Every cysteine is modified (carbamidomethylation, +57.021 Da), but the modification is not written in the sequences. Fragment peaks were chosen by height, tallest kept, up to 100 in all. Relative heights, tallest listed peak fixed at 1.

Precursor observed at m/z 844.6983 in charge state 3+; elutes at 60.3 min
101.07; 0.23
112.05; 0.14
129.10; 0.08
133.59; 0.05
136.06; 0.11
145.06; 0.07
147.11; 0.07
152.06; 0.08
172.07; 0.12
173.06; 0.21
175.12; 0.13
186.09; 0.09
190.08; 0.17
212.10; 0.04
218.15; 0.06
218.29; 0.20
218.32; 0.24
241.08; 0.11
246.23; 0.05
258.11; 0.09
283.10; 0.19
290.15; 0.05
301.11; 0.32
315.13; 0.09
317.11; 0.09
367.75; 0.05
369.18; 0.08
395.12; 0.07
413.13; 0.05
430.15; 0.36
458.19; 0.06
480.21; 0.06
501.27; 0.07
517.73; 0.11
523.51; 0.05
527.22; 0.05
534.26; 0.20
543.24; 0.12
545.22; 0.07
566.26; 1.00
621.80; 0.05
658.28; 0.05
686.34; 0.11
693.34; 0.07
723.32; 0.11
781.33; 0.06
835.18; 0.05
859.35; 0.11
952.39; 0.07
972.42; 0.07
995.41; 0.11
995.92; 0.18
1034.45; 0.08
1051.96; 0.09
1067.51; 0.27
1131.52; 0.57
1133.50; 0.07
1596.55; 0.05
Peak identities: Imm-Q (101.07) | a2 (145.06) | b2 (173.06) | y1 (175.12) | GQ internal (186.09) | QE internal (258.11) | b3-18 (283.10) | y2 (290.15) | b3 (301.11) | GQE internal (315.13) | SND internal (317.11) | b4-17 (413.13) | b4 (430.15) | NDLD internal (458.19) | y8^2 (517.73) | y9-64^2 (534.26) | b5 (543.24) | y9^2 (566.26) | y5 (693.34) | y12^2 (723.32) | b8 (859.35) | b9 (972.42) | y17^2 (995.41) | y17^2 13C (995.92) | y8 (1034.45) | y18^2 (1051.96) | y9-64 (1067.51) | y9 (1131.52)
Candidate sequences:
* DGQELSNDLDAQDPPEDM[+15.9949]KQDR (prob. 0.99)
Elemental formula: C100H158N30O45S | Precursor error: +0.5 ppm | Backbone bonds with an ion: 12 of 21 | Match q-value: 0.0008 | Taxon: Homo sapiens

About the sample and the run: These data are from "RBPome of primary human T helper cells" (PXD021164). Origin (species): Homo sapiens. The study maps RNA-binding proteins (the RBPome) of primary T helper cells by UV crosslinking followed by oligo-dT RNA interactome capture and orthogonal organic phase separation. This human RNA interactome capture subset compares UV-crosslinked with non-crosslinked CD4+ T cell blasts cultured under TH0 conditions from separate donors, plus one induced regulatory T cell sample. Sample details: material: induced regulatory CD4+ T cells; treatment: UV crosslinking; extract: oligo-dT RNA interactome capture eluate, RNase treated. The digest was prepared with trypsin. Fragmentation was carried out by HCD, with Q Exactive HF as the instrument.